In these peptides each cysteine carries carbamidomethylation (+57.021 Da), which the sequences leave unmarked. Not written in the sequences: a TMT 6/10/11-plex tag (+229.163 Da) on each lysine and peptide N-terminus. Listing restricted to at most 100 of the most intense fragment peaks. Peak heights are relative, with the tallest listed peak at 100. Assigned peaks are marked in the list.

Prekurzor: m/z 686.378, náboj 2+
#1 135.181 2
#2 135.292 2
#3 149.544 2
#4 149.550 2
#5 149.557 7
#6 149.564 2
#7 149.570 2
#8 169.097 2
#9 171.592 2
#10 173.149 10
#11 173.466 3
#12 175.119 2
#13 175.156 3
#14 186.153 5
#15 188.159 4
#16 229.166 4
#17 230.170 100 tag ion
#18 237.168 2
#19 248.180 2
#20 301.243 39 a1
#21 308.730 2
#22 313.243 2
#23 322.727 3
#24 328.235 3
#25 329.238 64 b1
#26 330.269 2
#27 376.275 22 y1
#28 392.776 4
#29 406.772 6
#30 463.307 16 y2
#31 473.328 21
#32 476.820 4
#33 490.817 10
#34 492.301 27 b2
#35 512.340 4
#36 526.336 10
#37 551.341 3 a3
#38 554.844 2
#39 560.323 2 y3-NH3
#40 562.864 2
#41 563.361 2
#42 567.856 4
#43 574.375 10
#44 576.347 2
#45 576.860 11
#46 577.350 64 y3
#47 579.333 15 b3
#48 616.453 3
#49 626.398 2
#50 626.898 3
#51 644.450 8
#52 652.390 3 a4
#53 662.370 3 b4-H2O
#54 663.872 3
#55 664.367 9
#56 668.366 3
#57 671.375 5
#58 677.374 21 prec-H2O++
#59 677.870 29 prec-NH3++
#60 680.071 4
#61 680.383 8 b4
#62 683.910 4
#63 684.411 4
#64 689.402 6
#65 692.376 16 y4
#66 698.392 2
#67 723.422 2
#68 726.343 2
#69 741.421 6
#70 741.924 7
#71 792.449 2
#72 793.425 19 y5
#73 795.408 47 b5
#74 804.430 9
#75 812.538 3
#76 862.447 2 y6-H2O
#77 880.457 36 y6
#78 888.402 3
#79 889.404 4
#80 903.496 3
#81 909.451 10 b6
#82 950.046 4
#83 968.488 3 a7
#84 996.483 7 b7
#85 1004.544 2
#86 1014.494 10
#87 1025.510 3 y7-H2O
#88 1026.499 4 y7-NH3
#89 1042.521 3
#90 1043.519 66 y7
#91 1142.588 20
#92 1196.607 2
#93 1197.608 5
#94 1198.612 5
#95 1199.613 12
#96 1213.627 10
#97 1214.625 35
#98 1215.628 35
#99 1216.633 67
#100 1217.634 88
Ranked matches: {"VYSTDNSK": "very high"}
Modified residues: only the fixed ones
Chemical formula: C54[13C]8H100N12[15N]2O20
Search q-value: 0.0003
Protein: 1,3-beta-glucanosyltransferase (CTHT_0035460, G0S6S8)
Precursor neutral mass: 1370.741 Da

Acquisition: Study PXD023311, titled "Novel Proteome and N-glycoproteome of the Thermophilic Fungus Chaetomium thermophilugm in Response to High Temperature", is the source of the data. The sample under study is from Thermochaetoides thermophila. The sample: strain: CGMCC 3.17990; material: mycelium; medium: CCM medium; time: 3 days growth; temperature: 30, 50 and 55 °C mixed in one TMT set; fraction: 1. Cleaved with trypsin. Recorded with HCD fragmentation (instrument: Q Exactive Plus).